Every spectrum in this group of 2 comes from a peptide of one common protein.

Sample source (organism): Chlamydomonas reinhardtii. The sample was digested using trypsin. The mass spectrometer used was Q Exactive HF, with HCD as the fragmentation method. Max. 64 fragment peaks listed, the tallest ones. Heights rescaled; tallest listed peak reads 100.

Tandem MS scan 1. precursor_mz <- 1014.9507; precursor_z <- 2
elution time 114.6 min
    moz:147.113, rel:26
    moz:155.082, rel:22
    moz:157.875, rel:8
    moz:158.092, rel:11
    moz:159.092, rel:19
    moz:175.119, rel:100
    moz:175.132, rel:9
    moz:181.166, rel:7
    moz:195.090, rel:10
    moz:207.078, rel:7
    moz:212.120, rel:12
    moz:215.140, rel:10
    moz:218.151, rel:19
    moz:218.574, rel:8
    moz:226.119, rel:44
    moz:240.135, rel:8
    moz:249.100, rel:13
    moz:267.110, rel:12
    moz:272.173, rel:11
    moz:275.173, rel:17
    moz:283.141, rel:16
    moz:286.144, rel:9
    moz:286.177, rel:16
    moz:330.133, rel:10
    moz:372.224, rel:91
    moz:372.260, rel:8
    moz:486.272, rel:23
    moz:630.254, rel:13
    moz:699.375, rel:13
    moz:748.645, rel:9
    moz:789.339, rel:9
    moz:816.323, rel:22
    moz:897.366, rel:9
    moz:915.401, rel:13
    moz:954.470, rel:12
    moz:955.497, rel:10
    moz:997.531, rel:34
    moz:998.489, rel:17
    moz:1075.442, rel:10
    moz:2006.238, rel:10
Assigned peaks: 147.113 (y1), 218.151 (y2), 275.173 (y3), 372.224 (y4), 486.272 (y5), 954.470 (y9), 630.254 (b5), 816.323 (b7), 915.401 (b8), 897.366 (b8-H2O), 226.119 (internal PGA), 283.141 (internal PAN), 159.092 (immonium W)
Shortlist:
1) FTDEHGEVC(cam)PANWNPGAK [near certain]

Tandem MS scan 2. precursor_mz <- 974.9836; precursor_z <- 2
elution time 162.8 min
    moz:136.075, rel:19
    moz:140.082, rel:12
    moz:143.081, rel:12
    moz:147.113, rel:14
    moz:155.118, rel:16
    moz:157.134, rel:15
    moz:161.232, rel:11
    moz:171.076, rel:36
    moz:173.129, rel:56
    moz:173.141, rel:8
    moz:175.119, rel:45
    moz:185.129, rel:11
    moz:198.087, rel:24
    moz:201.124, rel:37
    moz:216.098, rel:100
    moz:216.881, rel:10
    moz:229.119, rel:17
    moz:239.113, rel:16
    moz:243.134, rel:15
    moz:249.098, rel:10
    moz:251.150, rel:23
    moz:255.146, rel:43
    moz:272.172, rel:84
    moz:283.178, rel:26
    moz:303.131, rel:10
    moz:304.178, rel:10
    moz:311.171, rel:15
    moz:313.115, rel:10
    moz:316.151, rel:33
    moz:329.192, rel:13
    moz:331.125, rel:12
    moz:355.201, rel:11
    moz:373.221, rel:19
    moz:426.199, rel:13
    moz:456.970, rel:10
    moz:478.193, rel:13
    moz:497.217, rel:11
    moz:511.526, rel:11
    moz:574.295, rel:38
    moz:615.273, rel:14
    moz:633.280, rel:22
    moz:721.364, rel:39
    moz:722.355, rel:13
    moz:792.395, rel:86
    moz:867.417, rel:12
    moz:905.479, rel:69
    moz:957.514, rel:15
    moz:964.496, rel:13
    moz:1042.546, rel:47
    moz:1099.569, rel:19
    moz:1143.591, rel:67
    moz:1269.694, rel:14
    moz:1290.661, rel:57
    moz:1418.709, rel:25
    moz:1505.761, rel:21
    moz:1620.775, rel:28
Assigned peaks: 175.119 (y1), 272.172 (y2), 373.221 (y3), 574.295 (y5), 721.364 (y6), 792.395 (y7), 905.479 (y8), 1042.546 (y9), 1143.591 (y10), 1290.661 (y11), 1418.709 (y12), 1505.761 (y13), 1620.775 (y14), 216.098 (b3), 255.146 (y2-NH3), 198.087 (b3-H2O), 311.171 (b4-H2O), 426.199 (b5-H2O), 157.134 (internal LA-CO), 173.129 (internal SI-CO), 185.129 (internal LA), 201.124 (internal SI), 229.119 (internal ID), 239.113 (internal TH), 251.150 (internal HL), 303.131 (internal SNT), 313.115 (internal DSQ-H2O), 316.151 (internal SID), 331.125 (internal DSQ), 478.193 (internal DSQF)
Shortlist:
1) GASIDSQFTHLAFSNTPR [near certain]

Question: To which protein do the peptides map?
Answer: Peroxiredoxin (CHLRE_02g114600v5, A8I2V3).

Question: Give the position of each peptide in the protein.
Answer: GASIDSQFTHLAFSNTPR (71-88), FTDEHGEVCPANWNPGAK (164-181).

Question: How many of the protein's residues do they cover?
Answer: 36 of the 198 residues, or 18%.